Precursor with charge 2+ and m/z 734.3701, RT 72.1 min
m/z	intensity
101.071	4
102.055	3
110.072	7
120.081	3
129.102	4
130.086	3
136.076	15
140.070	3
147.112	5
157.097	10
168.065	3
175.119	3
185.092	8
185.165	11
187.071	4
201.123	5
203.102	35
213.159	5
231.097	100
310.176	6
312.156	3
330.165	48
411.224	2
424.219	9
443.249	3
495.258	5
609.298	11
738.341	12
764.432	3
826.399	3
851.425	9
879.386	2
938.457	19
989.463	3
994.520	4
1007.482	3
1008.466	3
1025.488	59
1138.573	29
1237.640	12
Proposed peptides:
1) TEVISSLENANYK | 0.99
Modifications: none; Molecular formula: C63H102N16O24; Monoisotopic mass: 1466.7253 Da; Precursor mass error: +0.2 ppm; Cleavages seen: 11 of 12; Protein match: Complement C2 (C2, P06681); Position in protein: 317-329; Measured neutral mass: 1466.726 Da; Order not shown by the fragments: T1-E2
Ions assigned:
101.071	4	?
102.055	3	immonium E
110.072	7	?
120.081	3	?
129.102	4	y1-18
130.086	3	y1-17
136.076	15	immonium Y
140.070	3	?
147.112	5	y1
157.097	10	?
168.065	3	?
175.119	3	?
185.092	8	?
185.165	11	internal-VI-28
187.071	4	?
201.123	5	internal-IS
203.102	35	a2
213.159	5	internal-VI
231.097	100	b2
310.176	6	y2
312.156	3	b3-18
330.165	48	b3
411.224	2	?
424.219	9	y3
443.249	3	b4
495.258	5	y4
609.298	11	y5
738.341	12	y6
764.432	3	?
826.399	3	?
851.425	9	y7
879.386	2	?
938.457	19	y8
989.463	3	?
994.520	4	?
1007.482	3	y9-18
1008.466	3	y9-17
1025.488	59	y9
1138.573	29	y10
1237.640	12	y11

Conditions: The specimen is from Homo sapiens. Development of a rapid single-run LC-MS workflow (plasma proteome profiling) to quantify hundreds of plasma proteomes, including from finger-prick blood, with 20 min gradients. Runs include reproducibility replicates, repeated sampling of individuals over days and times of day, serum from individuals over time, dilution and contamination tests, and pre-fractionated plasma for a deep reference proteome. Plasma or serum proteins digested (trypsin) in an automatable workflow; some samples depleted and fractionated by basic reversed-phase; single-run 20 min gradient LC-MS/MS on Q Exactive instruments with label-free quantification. Sample conditions: extract: depleted plasma, basic reversed-phase peptide fraction; fraction: 5. Ions fragmented via HCD.